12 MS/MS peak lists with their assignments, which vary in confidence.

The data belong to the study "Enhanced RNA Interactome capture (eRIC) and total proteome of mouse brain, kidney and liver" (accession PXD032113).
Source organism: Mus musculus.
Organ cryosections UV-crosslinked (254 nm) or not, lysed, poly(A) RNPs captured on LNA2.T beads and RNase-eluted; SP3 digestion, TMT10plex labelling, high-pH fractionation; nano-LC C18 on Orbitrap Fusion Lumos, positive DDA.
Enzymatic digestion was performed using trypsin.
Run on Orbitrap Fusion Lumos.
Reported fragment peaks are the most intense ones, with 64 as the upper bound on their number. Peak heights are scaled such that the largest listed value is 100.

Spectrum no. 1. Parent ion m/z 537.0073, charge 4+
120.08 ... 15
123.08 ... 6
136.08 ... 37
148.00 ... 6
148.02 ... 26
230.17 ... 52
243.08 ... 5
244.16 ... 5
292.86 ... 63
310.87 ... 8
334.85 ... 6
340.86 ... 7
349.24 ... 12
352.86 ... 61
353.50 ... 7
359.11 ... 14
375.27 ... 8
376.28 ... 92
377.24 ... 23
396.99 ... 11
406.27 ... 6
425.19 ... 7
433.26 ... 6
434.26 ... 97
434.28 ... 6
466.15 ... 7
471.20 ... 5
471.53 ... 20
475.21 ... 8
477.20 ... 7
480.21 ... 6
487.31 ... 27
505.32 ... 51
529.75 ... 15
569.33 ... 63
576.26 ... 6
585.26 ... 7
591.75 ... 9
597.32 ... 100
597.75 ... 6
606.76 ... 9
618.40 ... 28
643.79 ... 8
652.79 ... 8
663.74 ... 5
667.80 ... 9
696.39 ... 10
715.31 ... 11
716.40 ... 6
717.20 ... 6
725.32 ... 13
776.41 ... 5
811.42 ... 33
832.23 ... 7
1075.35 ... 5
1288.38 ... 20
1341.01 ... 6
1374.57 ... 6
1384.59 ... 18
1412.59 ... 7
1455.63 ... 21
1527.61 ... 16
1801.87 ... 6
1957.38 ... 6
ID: (tmt)-FGYVDFESAEDLEK(tmt) + a calcium ion in place of two protons (+37.947 Da) (site open)
ID confidence: 90%
Species: Mus musculus
Fragment annotation: 597.32 b3; 434.26 b2; 376.28 y1; 569.33 a3; 230.17 intact tag; 505.32 y2; 136.08 imm. Y; 811.42 b5; 618.40 y3; 487.31 y2-H2O; 377.24 b1; 1384.59 a10; 1527.61 b11; 120.08 imm. F; 725.32 y10++; 349.24 a1; 696.39 b4; 667.80 y9++; 585.26 y8-H2O++; 1412.59 b10; 406.27 a2; 716.40 y4-NH3; 244.16 y2-H2O++

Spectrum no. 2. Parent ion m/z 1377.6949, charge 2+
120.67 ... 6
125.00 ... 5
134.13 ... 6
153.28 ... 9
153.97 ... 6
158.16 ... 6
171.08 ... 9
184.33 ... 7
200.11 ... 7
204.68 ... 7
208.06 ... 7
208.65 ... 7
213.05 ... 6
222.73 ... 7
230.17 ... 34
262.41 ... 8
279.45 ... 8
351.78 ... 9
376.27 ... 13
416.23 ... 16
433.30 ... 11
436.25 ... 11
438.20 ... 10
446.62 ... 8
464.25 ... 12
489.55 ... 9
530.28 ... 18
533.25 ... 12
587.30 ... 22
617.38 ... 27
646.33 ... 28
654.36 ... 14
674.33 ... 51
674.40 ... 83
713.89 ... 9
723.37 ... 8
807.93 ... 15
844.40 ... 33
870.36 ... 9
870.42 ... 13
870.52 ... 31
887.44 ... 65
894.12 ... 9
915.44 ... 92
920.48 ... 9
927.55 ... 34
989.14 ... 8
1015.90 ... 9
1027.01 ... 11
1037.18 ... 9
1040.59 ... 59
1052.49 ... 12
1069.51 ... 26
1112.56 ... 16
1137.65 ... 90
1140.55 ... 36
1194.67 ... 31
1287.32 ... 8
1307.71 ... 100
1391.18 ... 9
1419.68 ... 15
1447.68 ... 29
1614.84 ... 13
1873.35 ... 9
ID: (tmt)-GENGSP(ox)GAPGAP(ox)GHP(ox)GPP(ox)GPVGPSGK(tmt)
ID confidence: 70%
Fragment annotation: 1307.71 y12; 915.44 b8; 1137.65 y10; 674.40 y5; 887.44 a8; 1040.59 y9; 674.33 b5; 1140.55 b11; 230.17 intact tag; 927.55 y8; 844.40 b7; 870.52 y7; 1194.67 y11; 1447.68 b14; 646.33 a5; 617.38 y4; 1069.51 b10; 587.30 b4; 530.28 b3; 416.23 b2; 1112.56 a11; 807.93 y15++; 1419.68 a14; 1614.84 y15; 376.27 y1; 533.25 int(PGAP(ox)GH); 464.25 int(PP(ox)GPV); 1052.49 b10-NH3; 433.30 y2; 438.20 int(P(ox)GPP(ox)G); 920.48 y18++; 713.89 y13-H2O++; 171.08 int(P(ox)G)

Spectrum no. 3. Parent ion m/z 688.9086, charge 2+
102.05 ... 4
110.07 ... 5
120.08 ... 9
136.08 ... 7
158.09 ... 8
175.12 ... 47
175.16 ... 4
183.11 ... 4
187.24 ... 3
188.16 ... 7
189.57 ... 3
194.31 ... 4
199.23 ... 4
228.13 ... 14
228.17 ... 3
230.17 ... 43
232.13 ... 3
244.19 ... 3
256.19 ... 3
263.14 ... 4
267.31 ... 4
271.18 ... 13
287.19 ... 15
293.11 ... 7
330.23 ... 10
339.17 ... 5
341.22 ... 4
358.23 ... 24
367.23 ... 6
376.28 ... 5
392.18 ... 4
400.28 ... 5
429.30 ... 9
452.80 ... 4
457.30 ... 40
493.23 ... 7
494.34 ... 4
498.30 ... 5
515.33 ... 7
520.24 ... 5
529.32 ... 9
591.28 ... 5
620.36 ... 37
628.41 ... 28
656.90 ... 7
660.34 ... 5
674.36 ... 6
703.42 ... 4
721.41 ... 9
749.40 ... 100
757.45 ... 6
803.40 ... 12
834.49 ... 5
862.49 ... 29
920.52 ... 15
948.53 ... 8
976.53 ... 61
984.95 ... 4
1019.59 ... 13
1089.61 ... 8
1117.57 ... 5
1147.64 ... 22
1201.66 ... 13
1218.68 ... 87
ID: (tmt)-GAVYEINILR
ID confidence: 99%
Modified residues: a TMT 6/10/11-plex tag on the N-terminus
Molecular formula: C60[13C]4H106N15[15N]O17
Calculated monoisotopic mass: 1375.8026 Da
Precursor error: +0.0 ppm
Species: Mus musculus
Fragment annotation: 749.40 b5; 976.53 b7; 175.12 y1; 230.17 intact tag; 457.30 b3; 620.36 b4; 862.49 b6; 628.41 y5; 358.23 b2; 920.52 y7; 287.19 b1; 228.13 int(IN); 1019.59 y8; 271.18 y2-NH3; 330.23 a2; 429.30 a3; 721.41 a5; 1089.61 b8; 948.53 a7; 158.09 y1-NH3; 515.33 y4; 293.11 int(YE); 136.08 imm. Y; 757.45 y6; 498.30 y4-NH3; 520.24 int(YEIN); 834.49 a6; 263.14 int(VY); 392.18 int(VYE); 102.05 imm. E; 341.22 int(INI)

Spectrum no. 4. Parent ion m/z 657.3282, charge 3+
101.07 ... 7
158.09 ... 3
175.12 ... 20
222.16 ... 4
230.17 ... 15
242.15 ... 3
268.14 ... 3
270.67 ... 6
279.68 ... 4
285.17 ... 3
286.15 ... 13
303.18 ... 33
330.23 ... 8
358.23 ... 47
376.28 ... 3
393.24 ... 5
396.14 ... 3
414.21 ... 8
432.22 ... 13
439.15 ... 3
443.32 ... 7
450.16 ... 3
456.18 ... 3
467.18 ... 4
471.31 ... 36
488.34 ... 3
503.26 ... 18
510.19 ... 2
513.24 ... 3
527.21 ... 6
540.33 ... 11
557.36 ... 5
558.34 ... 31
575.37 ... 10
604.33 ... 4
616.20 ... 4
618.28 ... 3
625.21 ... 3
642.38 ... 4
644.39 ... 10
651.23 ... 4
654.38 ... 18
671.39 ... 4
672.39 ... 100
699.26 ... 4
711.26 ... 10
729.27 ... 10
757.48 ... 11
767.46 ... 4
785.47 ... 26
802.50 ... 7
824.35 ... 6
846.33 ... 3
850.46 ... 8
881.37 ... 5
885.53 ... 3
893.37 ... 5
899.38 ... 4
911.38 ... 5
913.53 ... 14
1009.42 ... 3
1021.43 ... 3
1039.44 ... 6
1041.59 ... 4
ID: (tmt)-QISNLQQSISDAEQR with an aluminium ion in place of three protons (+23.958 Da); the site is not settled
ID confidence: 90%
Species: Homo sapiens
Fragment annotation: 672.39 b4; 358.23 b1; 471.31 b2; 303.18 y2; 558.34 b3; 785.47 b5; 175.12 y1; 654.38 b4-H2O; 503.26 y4; 230.17 intact tag; 913.53 b6; 286.15 y2-NH3; 432.22 y3; 540.33 b3-H2O; 757.48 a5; 644.39 a4; 729.27 y6; 711.26 y6-H2O; 330.23 a1; 414.21 y3-H2O; 443.32 a2; 101.07 imm. Q; 824.35 y7-H2O; 1039.44 y9-H2O; 911.38 y8-H2O; 1041.59 b7; 767.46 b5-H2O; 158.09 y1-NH3; 285.17 y2-H2O; 625.21 y5-NH3; 885.53 a6; 242.15 int(LQ)

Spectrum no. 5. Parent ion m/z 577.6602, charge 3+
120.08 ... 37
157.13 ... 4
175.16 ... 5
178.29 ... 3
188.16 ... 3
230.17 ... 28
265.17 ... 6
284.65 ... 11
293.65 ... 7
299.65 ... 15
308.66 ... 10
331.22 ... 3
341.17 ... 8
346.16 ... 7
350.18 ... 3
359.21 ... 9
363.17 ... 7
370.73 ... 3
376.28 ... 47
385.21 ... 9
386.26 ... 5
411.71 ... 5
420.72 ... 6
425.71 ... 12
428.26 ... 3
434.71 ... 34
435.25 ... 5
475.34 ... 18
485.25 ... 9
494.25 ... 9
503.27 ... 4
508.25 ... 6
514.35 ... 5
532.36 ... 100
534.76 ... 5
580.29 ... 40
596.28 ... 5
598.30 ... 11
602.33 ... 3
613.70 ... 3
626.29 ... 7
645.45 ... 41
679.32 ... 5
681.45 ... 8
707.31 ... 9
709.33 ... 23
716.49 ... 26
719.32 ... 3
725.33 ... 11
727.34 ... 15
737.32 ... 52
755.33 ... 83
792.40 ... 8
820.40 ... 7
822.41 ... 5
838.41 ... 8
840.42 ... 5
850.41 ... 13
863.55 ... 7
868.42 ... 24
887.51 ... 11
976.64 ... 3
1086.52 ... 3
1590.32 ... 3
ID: (tmt)-ESGVELFAIGVK(tmt), carrying an aluminium ion in place of three protons (+23.958 Da) at an undetermined site
ID confidence: 90%
Species: Mus musculus
Fragment annotation: 532.36 y3; 755.33 b5; 737.32 b5-H2O; 376.28 y1; 645.45 y4; 120.08 imm. F; 230.17 intact tag; 716.49 y5; 868.42 b6; 475.34 y2; 727.34 a5; 850.41 b6-H2O; 359.21 b1; 863.55 y6; 514.35 y3-H2O; 840.42 a6; 503.27 b3; 1086.52 b8; 976.64 y7; 331.22 a1; 602.33 b4

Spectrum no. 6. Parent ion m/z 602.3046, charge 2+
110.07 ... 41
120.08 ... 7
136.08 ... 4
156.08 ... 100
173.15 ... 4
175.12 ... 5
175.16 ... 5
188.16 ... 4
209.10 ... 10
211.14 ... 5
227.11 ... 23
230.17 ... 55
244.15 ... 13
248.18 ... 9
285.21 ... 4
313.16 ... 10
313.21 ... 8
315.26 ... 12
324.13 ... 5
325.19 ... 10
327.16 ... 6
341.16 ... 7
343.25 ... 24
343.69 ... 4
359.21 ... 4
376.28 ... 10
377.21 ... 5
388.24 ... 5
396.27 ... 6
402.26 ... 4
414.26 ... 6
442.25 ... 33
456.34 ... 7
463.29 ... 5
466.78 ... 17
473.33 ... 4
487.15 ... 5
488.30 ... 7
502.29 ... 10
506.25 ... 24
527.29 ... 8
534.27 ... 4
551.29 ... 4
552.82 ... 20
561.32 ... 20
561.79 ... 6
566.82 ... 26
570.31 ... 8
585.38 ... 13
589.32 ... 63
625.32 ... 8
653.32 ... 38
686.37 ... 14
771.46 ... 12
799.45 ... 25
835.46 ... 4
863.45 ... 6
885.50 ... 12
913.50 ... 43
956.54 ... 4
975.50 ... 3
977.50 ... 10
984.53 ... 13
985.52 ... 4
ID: (tmt)-M(ox)EFPLNAH
ID confidence: 99%
Modified residues: a TMT 6/10/11-plex tag on the N-terminus and oxidation on M1
Molecular formula: C51[13C]4H83N12[15N]O15S
Calculated monoisotopic mass: 1202.5957 Da
Precursor error: -0.9 ppm
Species: Mus musculus
Fragment annotation: 156.08 y1; 589.32 b3-CH4SO; 230.17 intact tag; 913.50 b6-CH4SO; 110.07 imm. H; 653.32 b3; 442.25 b2-CH4SO; 799.45 b5-CH4SO; 506.25 b2; 227.11 y2; 686.37 b4-CH4SO; 984.53 b7-CH4SO; 325.19 int(PLN); 977.50 b6; 209.10 y2-H2O; 625.32 a3; 570.31 precursor-CH4SO++; 341.16 y3; 120.08 imm. F; 863.45 b5; 377.21 b1; 324.13 y3-NH3; 835.46 a5; 551.29 y5; 534.27 y5-NH3

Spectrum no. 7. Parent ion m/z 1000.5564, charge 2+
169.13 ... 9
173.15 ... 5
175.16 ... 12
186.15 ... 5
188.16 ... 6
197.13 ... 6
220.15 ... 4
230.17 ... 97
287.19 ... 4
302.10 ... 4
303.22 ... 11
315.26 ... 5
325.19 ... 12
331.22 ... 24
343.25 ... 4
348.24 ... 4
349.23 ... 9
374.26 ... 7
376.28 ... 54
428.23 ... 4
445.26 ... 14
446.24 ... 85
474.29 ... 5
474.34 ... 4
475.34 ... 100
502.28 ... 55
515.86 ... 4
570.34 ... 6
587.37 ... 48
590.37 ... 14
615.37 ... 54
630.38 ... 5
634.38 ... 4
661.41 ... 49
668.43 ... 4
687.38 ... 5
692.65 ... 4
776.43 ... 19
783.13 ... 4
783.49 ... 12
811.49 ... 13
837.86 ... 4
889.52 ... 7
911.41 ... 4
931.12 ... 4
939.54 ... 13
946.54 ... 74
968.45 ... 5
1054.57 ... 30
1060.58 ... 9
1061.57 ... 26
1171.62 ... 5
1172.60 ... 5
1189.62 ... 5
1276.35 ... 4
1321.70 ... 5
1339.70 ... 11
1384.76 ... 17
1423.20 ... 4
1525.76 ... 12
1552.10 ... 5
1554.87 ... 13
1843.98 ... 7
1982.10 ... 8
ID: (tmt)-TNGLPVQN(deam)GIDADVK(tmt)
ID confidence: 99%
Modified residues: a TMT 6/10/11-plex tag on the N-terminus, deamidation on N8 and a TMT 6/10/11-plex tag on K15
Molecular formula: C81[13C]8H148N20[15N]2O29
Calculated monoisotopic mass: 1999.0992 Da
Precursor error: -0.5 ppm
Species: Mus musculus
Fragment annotation: 475.34 y2; 230.17 intact tag; 946.54 y7; 502.28 b3; 376.28 y1; 615.37 b4; 661.41 y4; 587.37 a4; 1054.57 b8; 1061.57 y8; 331.22 b1; 776.43 y5; 590.37 y3; 445.26 b2; 811.49 b6; 939.54 b7; 325.19 int(PVQ); 783.49 a6; 1525.76 b13; 303.22 a1; 1339.70 b11; 169.13 int(PV-CO); 889.52 y6; 197.13 int(PV); 1321.70 b11-H2O; 1172.60 y9-NH3; 474.29 a3; 1171.62 y9-H2O; 1189.62 y9; 428.23 b2-NH3; 302.10 int(DAD)

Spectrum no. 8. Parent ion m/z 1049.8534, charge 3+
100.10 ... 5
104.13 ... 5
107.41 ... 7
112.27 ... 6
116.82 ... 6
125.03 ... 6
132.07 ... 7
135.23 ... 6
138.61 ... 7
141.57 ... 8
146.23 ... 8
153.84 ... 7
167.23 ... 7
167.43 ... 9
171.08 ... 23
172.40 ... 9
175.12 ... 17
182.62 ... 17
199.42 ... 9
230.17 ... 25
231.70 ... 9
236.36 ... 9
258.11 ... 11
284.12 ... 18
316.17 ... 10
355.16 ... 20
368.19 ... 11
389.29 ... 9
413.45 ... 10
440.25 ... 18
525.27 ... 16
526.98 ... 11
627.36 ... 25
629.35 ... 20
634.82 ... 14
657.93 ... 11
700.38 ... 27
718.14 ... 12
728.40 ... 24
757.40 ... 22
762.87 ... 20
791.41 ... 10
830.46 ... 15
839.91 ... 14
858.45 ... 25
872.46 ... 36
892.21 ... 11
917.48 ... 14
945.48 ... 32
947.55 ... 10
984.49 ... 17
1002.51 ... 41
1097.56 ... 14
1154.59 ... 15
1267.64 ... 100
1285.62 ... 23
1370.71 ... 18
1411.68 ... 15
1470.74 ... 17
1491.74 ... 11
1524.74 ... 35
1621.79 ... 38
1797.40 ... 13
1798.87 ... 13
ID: (tmt)-GPTGSAGTSGP(ox)P(ox)GLAGPP(ox)GSP(ox)GPQGSTGPQGIR
ID confidence: 70%
Fragment annotation: 1267.64 y13; 1002.51 b10; 1621.79 y17; 872.46 y9; 1524.74 y16; 945.48 b9; 700.38 b6; 230.17 intact tag; 858.45 b8; 627.36 y6; 728.40 y7; 171.08 int(GP(ox)); 1285.62 b13; 757.40 b7; 355.16 int(PP(ox)GS); 629.35 b5; 762.87 y16++; 284.12 int(GP(ox)P(ox)); 175.12 y1; 984.49 b10-H2O; 525.27 int(P(ox)P(ox)GLAG); 830.46 a8; 1411.68 y15; 1154.59 y12; 1097.56 y11; 839.91 y18++; 917.48 a9; 258.11 int(SGP(ox))

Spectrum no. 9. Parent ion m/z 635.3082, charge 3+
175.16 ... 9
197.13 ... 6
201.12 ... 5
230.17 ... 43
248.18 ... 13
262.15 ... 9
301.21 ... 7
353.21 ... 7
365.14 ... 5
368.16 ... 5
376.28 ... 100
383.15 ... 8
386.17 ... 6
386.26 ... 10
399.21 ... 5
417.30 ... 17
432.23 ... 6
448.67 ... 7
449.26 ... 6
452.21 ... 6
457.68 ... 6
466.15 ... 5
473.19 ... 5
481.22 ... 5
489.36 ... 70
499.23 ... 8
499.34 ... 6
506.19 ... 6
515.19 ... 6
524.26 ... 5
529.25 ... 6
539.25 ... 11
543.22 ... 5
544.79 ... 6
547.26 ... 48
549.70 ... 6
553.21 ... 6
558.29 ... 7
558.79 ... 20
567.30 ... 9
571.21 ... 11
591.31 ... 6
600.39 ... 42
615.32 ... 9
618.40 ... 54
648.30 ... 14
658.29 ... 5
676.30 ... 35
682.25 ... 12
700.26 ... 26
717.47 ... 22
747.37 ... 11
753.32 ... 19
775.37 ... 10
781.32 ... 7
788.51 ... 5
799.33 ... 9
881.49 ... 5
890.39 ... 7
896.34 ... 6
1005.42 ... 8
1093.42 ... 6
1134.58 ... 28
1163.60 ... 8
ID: unidentified

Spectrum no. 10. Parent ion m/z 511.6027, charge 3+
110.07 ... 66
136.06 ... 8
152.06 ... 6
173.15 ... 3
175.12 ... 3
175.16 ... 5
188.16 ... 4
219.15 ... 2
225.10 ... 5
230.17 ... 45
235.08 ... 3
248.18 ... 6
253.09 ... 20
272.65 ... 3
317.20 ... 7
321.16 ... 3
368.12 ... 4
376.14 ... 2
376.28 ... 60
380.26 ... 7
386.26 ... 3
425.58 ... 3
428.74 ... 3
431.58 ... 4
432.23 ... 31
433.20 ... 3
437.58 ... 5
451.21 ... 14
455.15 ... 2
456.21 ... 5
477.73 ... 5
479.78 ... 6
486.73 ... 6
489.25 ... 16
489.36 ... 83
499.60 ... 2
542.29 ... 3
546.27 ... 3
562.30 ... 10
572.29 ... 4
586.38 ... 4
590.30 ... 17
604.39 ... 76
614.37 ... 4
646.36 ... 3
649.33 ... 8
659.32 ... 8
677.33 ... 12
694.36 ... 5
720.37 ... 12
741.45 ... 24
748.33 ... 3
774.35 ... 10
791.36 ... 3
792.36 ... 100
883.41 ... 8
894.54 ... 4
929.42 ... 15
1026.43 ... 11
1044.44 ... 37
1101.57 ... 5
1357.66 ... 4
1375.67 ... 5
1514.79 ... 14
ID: (tmt)-SDGTSDHDLK(tmt)
ID confidence: 99%
Modified residues: a TMT 6/10/11-plex tag on the N-terminus and a TMT 6/10/11-plex tag on K10
Molecular formula: C58[13C]8H107N15[15N]2O24
Calculated monoisotopic mass: 1531.7884 Da
Precursor error: -1.4 ppm
Fragment annotation: 792.36 b6; 489.36 y2; 604.39 y3; 110.07 imm. H; 376.28 y1; 230.17 intact tag; 1044.44 b8; 432.23 b2; 741.45 y4; 253.09 int(DH); 590.30 b4; 489.25 b3; 929.42 b7; 677.33 b5; 1026.43 b8-H2O; 774.35 b6-H2O; 562.30 a4; 659.32 b5-H2O; 649.33 a5; 317.20 b1; 456.21 b7-H2O++; 225.10 int(DH-CO); 1101.57 y8; 586.38 y3-H2O; 572.29 b4-H2O; 368.12 int(DHD); 542.29 y8-H2O++; 428.74 y5++; 455.15 int(SDHD)

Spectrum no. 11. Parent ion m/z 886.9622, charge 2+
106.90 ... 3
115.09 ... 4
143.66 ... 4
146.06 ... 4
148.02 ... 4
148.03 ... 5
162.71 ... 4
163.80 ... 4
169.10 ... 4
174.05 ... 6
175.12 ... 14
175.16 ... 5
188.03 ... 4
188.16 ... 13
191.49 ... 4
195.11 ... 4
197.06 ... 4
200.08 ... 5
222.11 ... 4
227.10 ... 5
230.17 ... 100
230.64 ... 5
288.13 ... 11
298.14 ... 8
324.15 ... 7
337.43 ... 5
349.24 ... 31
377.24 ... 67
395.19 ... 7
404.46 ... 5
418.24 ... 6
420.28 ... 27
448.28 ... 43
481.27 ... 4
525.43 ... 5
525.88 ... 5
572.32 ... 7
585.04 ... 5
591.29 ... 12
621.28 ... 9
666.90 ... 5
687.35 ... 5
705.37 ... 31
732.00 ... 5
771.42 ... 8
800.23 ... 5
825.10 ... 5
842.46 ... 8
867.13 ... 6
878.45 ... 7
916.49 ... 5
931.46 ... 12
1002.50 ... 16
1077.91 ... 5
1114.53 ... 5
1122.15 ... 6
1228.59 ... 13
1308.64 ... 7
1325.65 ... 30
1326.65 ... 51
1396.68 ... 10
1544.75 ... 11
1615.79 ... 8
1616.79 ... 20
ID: (tmt)-FAPPEAPEPW(kyn)SGVR
ID confidence: 90%
Modified residues: a TMT 6/10/11-plex tag on the N-terminus and oxidation to kynurenine on W10
Molecular formula: C79[13C]4H122N19[15N]O23
Calculated monoisotopic mass: 1771.9096 Da
Precursor error: +0.1 ppm
Fragment annotation: 230.17 intact tag; 377.24 b1; 448.28 b2; 349.24 a1; 705.37 y6; 1325.65 y12; 420.28 a2; 1002.50 y9; 175.12 y1; 1228.59 y11; 591.29 y5-NH3; 931.46 y8; 288.13 int(PW(kyn)); 1396.68 y13; 621.28 int(PPEAPE); 842.46 b6; 771.42 b5; 298.14 int(PEA); 395.19 int(APPE); 878.45 precursor-NH3++; 324.15 int(PPE); 418.24 y4; 687.35 y6-H2O; 227.10 int(PE); 195.11 int(PP); 169.10 int(AP)

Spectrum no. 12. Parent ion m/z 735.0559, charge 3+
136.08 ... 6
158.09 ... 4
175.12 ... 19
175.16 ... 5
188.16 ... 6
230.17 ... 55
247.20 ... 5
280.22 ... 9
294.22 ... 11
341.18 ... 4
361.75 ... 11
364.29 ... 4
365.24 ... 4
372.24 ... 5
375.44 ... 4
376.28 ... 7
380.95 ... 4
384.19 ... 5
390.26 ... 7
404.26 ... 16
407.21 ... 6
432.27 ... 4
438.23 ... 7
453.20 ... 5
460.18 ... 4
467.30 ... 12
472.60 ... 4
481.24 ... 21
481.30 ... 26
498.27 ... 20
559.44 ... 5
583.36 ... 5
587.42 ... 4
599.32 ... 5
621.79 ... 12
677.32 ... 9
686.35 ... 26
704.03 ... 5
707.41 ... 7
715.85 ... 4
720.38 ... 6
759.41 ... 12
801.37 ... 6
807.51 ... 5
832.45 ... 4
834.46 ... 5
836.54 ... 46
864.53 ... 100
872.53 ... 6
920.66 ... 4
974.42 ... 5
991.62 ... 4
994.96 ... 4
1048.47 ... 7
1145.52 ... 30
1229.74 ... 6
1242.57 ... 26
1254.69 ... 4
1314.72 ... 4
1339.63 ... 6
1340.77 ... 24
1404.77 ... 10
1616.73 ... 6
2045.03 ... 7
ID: (tmt)-K(tmt)YGGPPPGW(kyn)DSTPPER
ID confidence: 90%
Modified residues: a TMT 6/10/11-plex tag on the N-terminus, a TMT 6/10/11-plex tag on K1 and oxidation to kynurenine on W9
Molecular formula: C94[13C]8H153N23[15N]2O29
Calculated monoisotopic mass: 2202.1475 Da
Precursor error: -0.7 ppm
Species: Mus musculus
Fragment annotation: 864.53 b4; 230.17 intact tag; 836.54 a4; 1145.52 y10; 481.30 b5++; 1242.57 y11; 686.35 y6; 481.24 y4-NH3; 498.27 y4; 175.12 y1; 404.26 b3++; 621.79 y11++; 759.41 b10++; 294.22 b1++; 1048.47 y9; 801.37 y7; 136.08 imm. Y; 1616.73 y15; 1339.63 y12; 807.51 b3; 599.32 y5; 559.44 a1; 974.42 y8-NH3; 384.19 y3-NH3; 587.42 b1; 460.18 int(PGW(kyn)D); 158.09 y1-NH3